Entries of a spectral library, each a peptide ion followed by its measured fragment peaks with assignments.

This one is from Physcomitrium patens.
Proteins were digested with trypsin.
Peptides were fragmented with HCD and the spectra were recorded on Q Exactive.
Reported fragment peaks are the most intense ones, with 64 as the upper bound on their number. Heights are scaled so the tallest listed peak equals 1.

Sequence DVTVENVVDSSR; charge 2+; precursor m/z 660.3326
{110.072, 0.14}
{137.073, 0.28}
{146.366, 0.12}
{173.128, 0.34} "int(VT-CO)"
{175.122, 1.00} "y1"
{187.108, 0.65} "a2"
{201.124, 0.30} "int(VT)"
{201.174, 0.44}
{203.117, 0.89}
{215.103, 0.36} "b2"
{242.626, 0.13}
{247.157, 0.30}
{285.134, 0.16}
{298.138, 0.37} "b3-H2O"
{316.150, 0.33} "b3"
{317.200, 0.14}
{320.755, 0.12}
{349.182, 0.19} "y3"
{397.210, 0.20} "b4-H2O"
{563.281, 0.24} "y5"
{629.304, 0.14}
{776.392, 0.24} "y7"
{889.393, 0.50}
{905.430, 0.50} "y8"
{1003.465, 0.35}
{1004.481, 0.31} "y9"
{1105.552, 0.19} "y10"
{1117.557, 0.35}
Reliability: probable

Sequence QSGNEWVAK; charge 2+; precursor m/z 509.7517
{101.071, 0.19} "a1"
{103.052, 0.09}
{104.053, 0.11}
{126.055, 0.13}
{127.050, 0.11}
{129.102, 1.00} "y1-H2O"
{129.111, 0.12}
{130.065, 0.12}
{130.086, 0.42} "y1-NH3"
{131.083, 0.11}
{131.096, 0.11}
{147.113, 0.81} "y1"
{149.108, 0.14}
{154.050, 0.13}
{157.098, 0.11}
{159.091, 0.21} "imm W"
{170.093, 0.18}
{171.076, 0.31}
{171.090, 0.18}
{175.120, 0.11}
{181.061, 0.10}
{188.105, 0.11} "a2"
{198.087, 0.12} "b2-H2O"
{199.071, 0.18} "b2-NH3"
{200.139, 0.20} "y2-H2O"
{210.087, 0.10}
{216.099, 0.11} "b2"
{218.149, 0.98} "y2"
{223.155, 0.16}
{247.156, 0.26}
{251.150, 0.27}
{277.156, 0.11}
{317.218, 0.39} "y3"
{325.112, 0.13}
{328.641, 0.17}
{345.187, 0.19}
{345.687, 0.19}
{347.353, 0.10}
{370.686, 0.18}
{371.188, 0.25}
{430.231, 0.10}
{492.234, 0.10}
{492.726, 0.18}
{498.195, 0.15} "b5-H2O"
{499.179, 0.27} "b5-NH3"
{500.744, 0.93} "p-H2O²⁺"
{503.297, 0.22} "y4"
{622.223, 0.11}
{632.335, 0.19} "y5"
{640.236, 0.11}
{643.318, 0.20}
{684.276, 0.18} "b6-H2O"
{685.255, 0.19} "b6-NH3"
{690.369, 0.12}
{691.358, 0.11}
{739.337, 0.12}
{740.371, 0.10}
{762.393, 0.18}
{783.338, 0.23} "b7-H2O"
{786.367, 0.10}
{803.396, 0.37} "y7"
{854.381, 0.10} "b8-H2O"
{863.442, 0.14}
{890.434, 0.15} "y8"
Reliability: confident

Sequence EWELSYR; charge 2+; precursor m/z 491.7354
{100.068, 0.04}
{102.055, 0.52} "a1"
{112.088, 0.04} "imm R-NH3"
{114.127, 0.03}
{120.081, 0.17}
{121.078, 0.04}
{130.065, 0.56}
{132.080, 0.23}
{136.076, 0.14} "imm Y"
{139.050, 0.06}
{145.600, 0.03}
{149.069, 0.04}
{152.379, 0.03}
{153.066, 0.11}
{157.061, 0.35}
{158.093, 0.08} "y1-NH3"
{159.091, 0.12} "imm W"
{159.127, 0.06}
{170.060, 0.12}
{173.106, 0.10}
{175.119, 0.40} "y1"
{178.687, 0.04}
{187.086, 0.18}
{187.122, 0.16}
{189.102, 0.08}
{197.128, 0.12}
{201.174, 0.39}
{213.159, 0.04}
{215.139, 0.08}
{219.149, 0.05}
{223.106, 0.06}
{225.123, 0.05}
{229.169, 0.54}
{263.153, 0.20}
{270.123, 0.70}
{279.136, 0.06}
{280.107, 0.25}
{288.134, 0.22} "a2"
{298.118, 0.64} "b2-H2O"
{301.204, 0.18}
{316.130, 0.06} "b2"
{321.154, 0.07} "y2-NH3"
{338.182, 0.28} "y2"
{343.253, 0.04}
{399.166, 0.06}
{407.204, 0.04} "y3-H2O"
{418.699, 0.10} "y6-NH3²⁺"
{425.158, 0.07}
{425.213, 1.00} "y3"
{427.161, 0.14} "b3-H2O"
{538.298, 0.87} "y4"
{649.322, 0.18}
{667.341, 0.88} "y5"
Reliability: confident

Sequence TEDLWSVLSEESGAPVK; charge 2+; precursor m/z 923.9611
{100.002, 0.06}
{116.766, 0.05}
{117.653, 0.05}
{147.113, 0.11} "y1"
{147.431, 0.06}
{159.091, 0.19} "imm W"
{165.931, 0.06}
{197.128, 0.07} "int(PV)"
{201.122, 0.08} "int(LS)"
{203.102, 0.12} "a2"
{231.098, 0.24} "b2"
{245.080, 0.07}
{343.234, 0.55} "y3"
{346.124, 1.00} "b3"
{431.213, 0.19} "a4"
{441.196, 0.08} "b4-H2O"
{459.208, 0.25} "b4"
{487.185, 0.08}
{514.212, 0.10}
{558.325, 0.15} "y6"
{583.287, 0.10}
{600.271, 0.09}
{617.295, 0.12} "a5"
{627.291, 0.13}
{645.291, 0.16} "b5"
{816.406, 0.13} "y8"
{825.408, 0.11}
{903.444, 0.50} "y9"
{956.780, 0.08}
{1011.371, 0.06}
{1016.525, 0.54} "y10"
{1115.589, 0.24} "y11"
{1124.556, 0.08}
{1202.631, 0.72} "y12"
{1204.622, 0.11}
{1388.687, 0.23}
{1389.712, 0.28}
{1901.830, 0.08}
Reliability: confident

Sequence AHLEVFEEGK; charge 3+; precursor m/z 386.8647
{102.056, 0.10} "imm E"
{110.072, 0.19} "imm H"
{120.081, 1.00} "imm F"
{121.078, 0.08}
{129.102, 0.18} "y1-H2O"
{130.086, 0.08} "y1-NH3"
{131.118, 0.16}
{136.076, 0.04}
{137.072, 0.05}
{147.113, 0.12} "y1"
{149.107, 0.04}
{156.077, 0.04}
{157.133, 0.11}
{158.092, 0.05}
{159.077, 0.15}
{171.057, 0.05}
{173.128, 0.08}
{175.119, 0.27}
{183.113, 0.15}
{185.128, 0.14}
{186.123, 0.06} "y2-H2O"
{187.071, 0.05}
{199.180, 0.10}
{201.123, 0.65}
{203.139, 0.20}
{204.134, 0.21} "y2"
{209.103, 0.28} "b2"
{211.009, 0.12}
{215.139, 0.06}
{219.075, 0.04}
{225.123, 0.06}
{229.118, 0.07}
{242.149, 0.07}
{266.161, 0.09}
{284.172, 0.12}
{285.134, 0.08}
{288.204, 0.12}
{315.166, 0.09} "y3-H2O"
{320.692, 0.08}
{322.188, 0.13} "b3"
{329.702, 0.04}
{333.178, 0.10} "y3"
{337.192, 0.06}
{398.217, 0.07}
{401.284, 0.16}
{423.238, 0.09} "a4"
{431.239, 0.11}
{432.255, 0.05}
{444.207, 0.14} "y4-H2O"
{451.229, 0.23} "b4"
{460.252, 0.06}
{462.218, 0.12} "y4"
{495.261, 0.06}
{530.331, 0.34}
{544.325, 0.19}
{547.303, 0.06}
{550.298, 0.11} "b5"
{563.274, 0.09}
{586.367, 0.09}
{609.287, 0.06} "y5"
{641.364, 0.14}
{658.392, 0.16}
{659.386, 0.06}
{660.394, 0.06}
Reliability: confident